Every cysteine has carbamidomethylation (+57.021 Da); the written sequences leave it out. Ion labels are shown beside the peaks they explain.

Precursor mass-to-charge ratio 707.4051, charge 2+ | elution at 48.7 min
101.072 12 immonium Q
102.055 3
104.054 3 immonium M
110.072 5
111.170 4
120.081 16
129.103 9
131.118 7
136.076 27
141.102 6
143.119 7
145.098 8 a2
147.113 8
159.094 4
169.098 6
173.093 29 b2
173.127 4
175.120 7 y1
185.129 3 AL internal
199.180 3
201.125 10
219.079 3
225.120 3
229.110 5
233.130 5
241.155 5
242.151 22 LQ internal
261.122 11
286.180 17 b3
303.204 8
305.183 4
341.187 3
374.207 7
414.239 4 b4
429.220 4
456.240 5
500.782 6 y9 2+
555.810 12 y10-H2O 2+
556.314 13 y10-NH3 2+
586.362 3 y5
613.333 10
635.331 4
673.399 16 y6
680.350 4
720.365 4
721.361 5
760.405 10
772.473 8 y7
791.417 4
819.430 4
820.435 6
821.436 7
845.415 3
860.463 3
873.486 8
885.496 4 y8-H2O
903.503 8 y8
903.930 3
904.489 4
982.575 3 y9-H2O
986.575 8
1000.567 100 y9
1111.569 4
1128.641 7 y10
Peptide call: TALQPMVSALNIR
Match confidence: 0.99
Chemical formula: C61H108N18O18S
Monoisotopic mass: 1412.7810 Da
Precursor mass error: +10.4 ppm
Matched intensity: 51%
Source protein: Uromodulin (UMOD, P07911)
Position in protein: 437-449
Protein's organism: Homo sapiens
Observed mass: 1412.796 Da
Order taken from the database: T1-A2, A9-I12

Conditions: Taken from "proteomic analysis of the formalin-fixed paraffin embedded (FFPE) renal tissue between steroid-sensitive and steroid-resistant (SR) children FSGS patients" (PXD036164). Sample from Homo sapiens. Conditions of this sample: material: kidney biopsy, formalin-fixed paraffin-embedded; clinical group: focal segmental glomerulosclerosis (children). The protease here was trypsin. The peptide ions were fragmented by HCD; the mass spectrometer was Q Exactive HF.